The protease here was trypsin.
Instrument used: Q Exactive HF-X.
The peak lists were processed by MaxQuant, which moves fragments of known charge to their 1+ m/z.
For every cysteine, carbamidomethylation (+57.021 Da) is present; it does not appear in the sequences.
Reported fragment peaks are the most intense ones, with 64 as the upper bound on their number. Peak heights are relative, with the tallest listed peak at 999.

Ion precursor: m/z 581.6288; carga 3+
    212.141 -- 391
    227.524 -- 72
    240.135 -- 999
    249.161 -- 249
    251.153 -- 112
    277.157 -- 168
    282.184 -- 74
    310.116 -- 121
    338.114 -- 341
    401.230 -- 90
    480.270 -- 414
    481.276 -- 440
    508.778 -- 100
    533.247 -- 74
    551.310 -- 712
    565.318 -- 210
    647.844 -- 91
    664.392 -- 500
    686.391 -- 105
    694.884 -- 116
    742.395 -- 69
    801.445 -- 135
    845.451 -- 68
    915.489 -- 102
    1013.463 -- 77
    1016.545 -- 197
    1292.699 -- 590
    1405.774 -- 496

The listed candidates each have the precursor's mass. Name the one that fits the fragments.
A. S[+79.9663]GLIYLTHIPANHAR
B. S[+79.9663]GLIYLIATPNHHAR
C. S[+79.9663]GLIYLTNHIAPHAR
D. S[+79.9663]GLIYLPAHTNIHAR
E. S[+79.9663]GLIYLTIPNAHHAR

C, sequence S[+79.9663]GLIYLTNHIAPHAR.

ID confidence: firm
Ions assigned: 240.135 b3-H3PO4 | 249.161 internal-IY-CO | 251.153 internal-HI | 277.157 internal-IY | 282.184 internal-IAP | 310.116 a3 | 338.114 b3 | 401.230 y7++ | 480.270 y4 | 508.778 y9++ | 551.310 y5 | 565.318 y10++ | 664.392 y6 | 694.884 y12-NH3++ | 801.445 y7 | 915.489 y8 | 1016.545 y9 | 1292.699 y11 | 1405.774 y12